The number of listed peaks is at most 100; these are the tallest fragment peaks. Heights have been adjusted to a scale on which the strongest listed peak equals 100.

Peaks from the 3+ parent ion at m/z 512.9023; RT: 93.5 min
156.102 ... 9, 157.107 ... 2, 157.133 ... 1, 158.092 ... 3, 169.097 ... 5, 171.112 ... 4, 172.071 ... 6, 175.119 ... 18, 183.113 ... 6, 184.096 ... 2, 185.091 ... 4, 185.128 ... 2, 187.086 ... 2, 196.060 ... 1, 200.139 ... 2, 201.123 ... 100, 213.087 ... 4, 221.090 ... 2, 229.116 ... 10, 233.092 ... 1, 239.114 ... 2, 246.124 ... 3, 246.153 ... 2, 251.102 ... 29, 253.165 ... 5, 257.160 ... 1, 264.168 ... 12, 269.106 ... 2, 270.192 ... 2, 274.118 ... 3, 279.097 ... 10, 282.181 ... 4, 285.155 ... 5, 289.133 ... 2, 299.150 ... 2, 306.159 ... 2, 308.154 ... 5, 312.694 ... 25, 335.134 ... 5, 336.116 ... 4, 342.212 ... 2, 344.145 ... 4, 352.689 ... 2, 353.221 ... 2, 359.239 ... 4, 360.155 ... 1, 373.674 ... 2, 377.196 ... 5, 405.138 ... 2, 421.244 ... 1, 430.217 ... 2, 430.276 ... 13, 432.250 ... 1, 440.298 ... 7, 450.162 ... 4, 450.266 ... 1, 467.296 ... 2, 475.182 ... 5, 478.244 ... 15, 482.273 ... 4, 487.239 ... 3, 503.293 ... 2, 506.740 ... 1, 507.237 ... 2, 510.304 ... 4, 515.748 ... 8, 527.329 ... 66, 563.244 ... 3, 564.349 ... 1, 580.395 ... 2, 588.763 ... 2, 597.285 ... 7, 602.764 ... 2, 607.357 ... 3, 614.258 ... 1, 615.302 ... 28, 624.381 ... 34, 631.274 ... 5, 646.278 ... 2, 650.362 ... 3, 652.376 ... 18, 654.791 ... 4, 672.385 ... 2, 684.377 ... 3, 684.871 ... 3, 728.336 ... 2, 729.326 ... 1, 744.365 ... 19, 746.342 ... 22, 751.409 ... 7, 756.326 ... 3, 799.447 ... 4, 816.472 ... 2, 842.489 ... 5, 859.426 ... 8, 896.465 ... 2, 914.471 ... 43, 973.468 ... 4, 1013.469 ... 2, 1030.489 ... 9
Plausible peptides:
1) DIDYGNLMHTAMR (firm)
Chemical formula: C64H101N19O21S2; Calculated mass: 1535.6861 Da; Precursor mass error: -0.7 ppm; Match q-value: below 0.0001; From protein: Stringent starvation protein B (SPO1907, Q5LS62); Protein's organism: Ruegeria pomeroyi; Precursor neutral mass: 1535.685 Da; Order taken from the database: D1-I2
Annotation:
157.107	y1-H2O+
158.092	y1-NH3+
175.119	y1+
201.123	a2+
229.116	b2+
285.155	int(GNL)
289.133	y2-NH3+
299.150	y5-H2O++
306.159	y2+
308.154	y5++
335.134	int(YGN)
336.116	int(DYG)
344.145	b3+
373.674	y6++
377.196	y3+
430.217	y7++
450.162	int(DYGN)
478.244	y4+
487.239	y8++
506.740	y9-H2O++
507.237	y9-NH3++
515.748	y9++
588.763	y10-NH3++
597.285	y10++
615.302	y5+
646.278	y11-NH3++
654.791	y11++
728.336	y6-H2O+
746.342	y6+
859.426	y7+
973.468	y8+
1013.469	y9-NH3+
1030.489	y9+
Probable co-eluting peptide: GLIRPDFDPPALAR, charge 3, m/z 513.29; its peaks: b2+ 171.112, y2+ 246.153, y3+ 359.239, y4+ 430.276, b4+ 440.298, y5+ 527.329, y6+ 624.381, b6+ 652.376, b7+ 799.447, b8+ 914.471

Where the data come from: The study covers Alteromonas macleodii and Ruegeria pomeroyi DSS-3. Experimental condition: strain: DSS-3; material: cells; medium: acetate. For digestion, trypsin was used. Instrument | Orbitrap Fusion.